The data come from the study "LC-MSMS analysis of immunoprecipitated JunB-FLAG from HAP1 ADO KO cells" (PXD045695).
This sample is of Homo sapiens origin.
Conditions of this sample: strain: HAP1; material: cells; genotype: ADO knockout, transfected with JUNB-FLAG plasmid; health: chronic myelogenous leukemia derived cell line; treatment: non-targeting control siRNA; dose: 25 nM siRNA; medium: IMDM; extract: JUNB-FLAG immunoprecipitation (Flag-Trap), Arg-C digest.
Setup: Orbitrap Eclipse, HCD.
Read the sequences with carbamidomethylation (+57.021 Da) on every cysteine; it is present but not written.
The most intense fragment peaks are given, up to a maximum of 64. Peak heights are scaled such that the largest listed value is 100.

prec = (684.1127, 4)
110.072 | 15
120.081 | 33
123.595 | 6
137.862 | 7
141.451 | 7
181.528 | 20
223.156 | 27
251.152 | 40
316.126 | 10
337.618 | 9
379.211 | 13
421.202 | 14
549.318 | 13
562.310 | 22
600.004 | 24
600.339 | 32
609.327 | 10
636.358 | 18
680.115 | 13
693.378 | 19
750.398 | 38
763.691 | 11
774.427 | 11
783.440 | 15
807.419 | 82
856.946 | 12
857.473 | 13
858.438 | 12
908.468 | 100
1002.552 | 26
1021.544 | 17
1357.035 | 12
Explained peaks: {"y3 +GFR": 379.21, "y5 +GI": 549.32, "y6 +S": 636.36, "y7 +G": 693.38, "y8 +G": 750.40, "y9 +G": 807.42, "y10 +T": 908.47, "y11 +I": 1021.54, "b2 +HL": 251.15, "b14++": 856.95, "b15+++ +I": 609.33, "b13-H2O++": 774.43, "a2": 223.16, "immonium H": 110.07, "immonium F": 120.08}
Potential peptides:
- HLFCPDLLRDKVAFITGGGSGIGFR | probable
Modifications: only the fixed ones
Elemental formula: C124H193N35O33S
Error: -0.1 ppm
Backbone bonds with an ion: 9 of 24
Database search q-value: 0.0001
Protein match: Peroxisomal 2,4-dienoyl-CoA reductase [(3E)-enoyl-CoA-producing] (DECR2, Q9NUI1)
Position in protein: 19-43
Stretches of unproven order: H1-L2, F3-F14, G21-I22, G23-R25